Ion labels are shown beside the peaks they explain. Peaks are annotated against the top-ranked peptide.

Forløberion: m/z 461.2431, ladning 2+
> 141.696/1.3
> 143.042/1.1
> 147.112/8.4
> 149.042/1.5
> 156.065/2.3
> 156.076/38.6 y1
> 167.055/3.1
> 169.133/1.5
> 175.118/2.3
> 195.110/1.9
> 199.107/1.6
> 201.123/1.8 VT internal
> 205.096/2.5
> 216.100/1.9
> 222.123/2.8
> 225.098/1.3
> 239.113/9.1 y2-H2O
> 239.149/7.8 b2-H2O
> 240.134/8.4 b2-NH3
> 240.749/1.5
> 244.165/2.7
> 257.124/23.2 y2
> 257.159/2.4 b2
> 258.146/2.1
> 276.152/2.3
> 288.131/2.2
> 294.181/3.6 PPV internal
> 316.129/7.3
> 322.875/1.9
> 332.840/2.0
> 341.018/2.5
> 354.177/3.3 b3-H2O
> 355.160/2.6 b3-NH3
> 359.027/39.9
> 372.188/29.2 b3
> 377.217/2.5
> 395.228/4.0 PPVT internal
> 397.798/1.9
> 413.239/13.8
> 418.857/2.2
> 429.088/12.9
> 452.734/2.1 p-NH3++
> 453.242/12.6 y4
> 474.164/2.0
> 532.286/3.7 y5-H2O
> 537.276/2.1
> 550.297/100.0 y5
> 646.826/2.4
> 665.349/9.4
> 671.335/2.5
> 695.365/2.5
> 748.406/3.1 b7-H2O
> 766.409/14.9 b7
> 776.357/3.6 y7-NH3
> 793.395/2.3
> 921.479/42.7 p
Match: KQDPPVTH
Estimated confidence: very high, 99%
Other candidates: n/a
Modified residues: none
Formula: C40H64N12O13
Theoretical neutral mass: 920.4716 Da
Taxon: Homo sapiens
Termini: one end was not made by the enzyme

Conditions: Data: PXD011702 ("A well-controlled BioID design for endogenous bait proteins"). Sample organism: Homo sapiens. Conditions of this sample: strain: HCT116; material: cells; treatment: doxorubicin and biotin; dose: doxorubicin 1 µM; biotin 50 µM; time: 24 h; medium: McCoy's 5A with dialyzed FBS; extract: streptavidin enrichment of biotinylated proteins. enzyme=trypsin. Instrument used: Q Exactive. Fragments with a clear isotope pattern were recalculated as singly charged ions.